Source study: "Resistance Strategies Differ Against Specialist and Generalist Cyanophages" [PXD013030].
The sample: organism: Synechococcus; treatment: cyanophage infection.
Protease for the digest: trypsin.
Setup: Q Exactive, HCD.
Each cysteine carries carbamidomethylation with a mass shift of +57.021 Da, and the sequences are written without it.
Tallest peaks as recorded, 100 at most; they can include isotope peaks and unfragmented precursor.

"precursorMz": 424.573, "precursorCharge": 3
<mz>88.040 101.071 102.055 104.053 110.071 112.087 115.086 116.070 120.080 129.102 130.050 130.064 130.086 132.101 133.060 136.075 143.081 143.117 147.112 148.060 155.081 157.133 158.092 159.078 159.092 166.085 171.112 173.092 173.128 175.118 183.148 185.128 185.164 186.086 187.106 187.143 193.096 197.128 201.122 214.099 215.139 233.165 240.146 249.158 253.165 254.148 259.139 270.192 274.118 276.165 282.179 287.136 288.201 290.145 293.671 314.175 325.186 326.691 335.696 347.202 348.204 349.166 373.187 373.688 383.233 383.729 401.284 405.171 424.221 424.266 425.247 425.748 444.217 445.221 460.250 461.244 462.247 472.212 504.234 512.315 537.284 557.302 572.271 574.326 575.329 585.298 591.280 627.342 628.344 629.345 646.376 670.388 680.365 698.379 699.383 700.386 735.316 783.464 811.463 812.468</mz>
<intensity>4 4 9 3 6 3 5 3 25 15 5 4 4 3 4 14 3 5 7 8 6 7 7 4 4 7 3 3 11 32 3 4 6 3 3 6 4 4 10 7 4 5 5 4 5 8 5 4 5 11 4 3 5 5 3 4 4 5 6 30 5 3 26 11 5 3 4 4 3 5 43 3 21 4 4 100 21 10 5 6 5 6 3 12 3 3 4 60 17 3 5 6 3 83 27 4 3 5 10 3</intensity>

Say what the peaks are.
175.118 -> y1, 276.165 -> y2, 347.202 -> y3, 461.244 -> y4, 574.326 -> y5, 270.192 -> b2, 512.315 -> b4, 627.342 -> b5, 314.175 -> b5 2+, 698.379 -> b6, 811.463 -> b7, 158.092 -> y1-NH3, 259.139 -> y2-NH3, 444.217 -> y4-NH3, 557.302 -> y5-NH3, 253.165 -> b2-NH3, 680.365 -> b6-H2O, 670.388 -> a6, 783.464 -> a7, 155.081 -> int. AT-H2O, 157.133 -> int. AL-CO, 173.092 -> int. AT, 185.128 -> int. AL, 186.086 -> int. NA, 287.136 -> int. NAT, 88.040 -> Imm-D, 102.055 -> Imm-E, 112.087 -> Imm-R-NH3, 348.204 -> y3 13C, 445.221 -> y4-NH3 13C, 462.247 -> y4 13C, 575.329 -> y5 13C, 628.344 -> b5 13C, 629.345 -> b5 13C2, 699.383 -> b6 13C, 700.386 -> b6 13C2, 812.468 -> b7 13C

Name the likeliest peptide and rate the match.
LRIEDALNATR
Confidence: 0.99
Runners-up: none

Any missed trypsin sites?
1, C-terminal to R2.

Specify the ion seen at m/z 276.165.
m/z 276.165 is y2: the last 2 residues (TR), charge 1+.